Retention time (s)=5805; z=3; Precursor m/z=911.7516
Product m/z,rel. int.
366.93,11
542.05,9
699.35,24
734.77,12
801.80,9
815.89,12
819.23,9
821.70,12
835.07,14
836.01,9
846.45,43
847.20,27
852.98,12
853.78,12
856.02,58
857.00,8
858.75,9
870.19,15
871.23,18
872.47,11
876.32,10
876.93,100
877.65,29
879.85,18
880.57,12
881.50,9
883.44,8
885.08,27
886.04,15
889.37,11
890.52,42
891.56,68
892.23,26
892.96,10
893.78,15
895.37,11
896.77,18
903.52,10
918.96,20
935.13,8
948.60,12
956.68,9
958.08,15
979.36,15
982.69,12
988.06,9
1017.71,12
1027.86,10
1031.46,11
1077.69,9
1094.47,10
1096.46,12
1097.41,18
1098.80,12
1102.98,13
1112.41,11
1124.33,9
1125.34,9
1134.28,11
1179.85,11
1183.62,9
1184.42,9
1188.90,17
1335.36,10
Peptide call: AGWNAYIDNLM[Oxidation]ADGTC[Carbamidomethyl]QDAAIVGYK
Estimated probability: 85%
Modifications: oxidation on M11 and carbamidomethylation on C16 | Chemical formula: C118H177N31O40S2 | Cleavages seen: 4 of 24 | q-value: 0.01 | Measured neutral mass: 2732.233 Da
Fragment assignments: {"699.35": "y13++", "734.77": "y14++", "856.02": "y16-H2O++", "891.56": "b8+", "979.36": "y18++"}

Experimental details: For digestion, trypsin was used. Acquired with CID fragmentation. Low-resolution MS/MS; allow 0.5 m/z on fragment masses.